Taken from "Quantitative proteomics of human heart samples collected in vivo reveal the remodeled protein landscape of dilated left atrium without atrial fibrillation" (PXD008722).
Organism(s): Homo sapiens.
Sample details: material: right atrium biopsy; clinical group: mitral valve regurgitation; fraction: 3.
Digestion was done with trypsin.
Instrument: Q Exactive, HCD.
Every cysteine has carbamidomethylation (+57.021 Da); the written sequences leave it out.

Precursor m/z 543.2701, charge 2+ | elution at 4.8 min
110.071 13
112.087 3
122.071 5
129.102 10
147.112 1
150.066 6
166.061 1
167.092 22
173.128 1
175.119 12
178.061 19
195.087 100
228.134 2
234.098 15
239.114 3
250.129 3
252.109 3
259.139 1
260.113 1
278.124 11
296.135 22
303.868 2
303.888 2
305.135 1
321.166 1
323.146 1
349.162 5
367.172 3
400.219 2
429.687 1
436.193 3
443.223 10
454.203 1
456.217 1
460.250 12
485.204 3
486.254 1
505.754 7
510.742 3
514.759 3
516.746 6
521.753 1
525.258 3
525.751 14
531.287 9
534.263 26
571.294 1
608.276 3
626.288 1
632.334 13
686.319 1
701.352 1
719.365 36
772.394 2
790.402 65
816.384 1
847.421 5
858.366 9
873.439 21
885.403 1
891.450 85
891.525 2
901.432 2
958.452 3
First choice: GHTASTAPSTR
Confidence in the match: 0.99
Competing matches: -
Modifications: none | Neutral mass: 1084.526 Da
Annotated peaks:
| m/z | ion |
|---|---|
| 195.087 | b_2 |
| 891.450 | y_9 |
| 790.402 | y_8 |
| 719.365 | y_7 |
| 534.263 | p-H2O²⁺ |
| 296.135 | b_3 |
| 167.092 | a_2 |
| 873.439 | y_9-H2O |
| 110.071 | immonium H |
| 632.334 | y_6 |
| 460.250 | y_4 |
| 175.119 | y_1 |
| 278.124 | b_3-H2O |
| 443.223 | y_4-NH3 |
| 531.287 | y_5 |
| 505.754 | y_10-H2O²⁺ |
| 349.162 | b_4-H2O |
| 367.172 | b_4 |
| 239.114 | internal-HT |
| 608.276 | b_7-H2O |
| 514.759 | y_10²⁺ |
| 436.193 | b_5-H2O |
| 112.087 | immonium R-NH3 |
| 772.394 | y_8-H2O |
| 259.139 | y_2-NH3 |
| 626.288 | b_7 |
| 456.217 | b_10²⁺ |
| 454.203 | b_5 |
| 701.352 | y_7-H2O |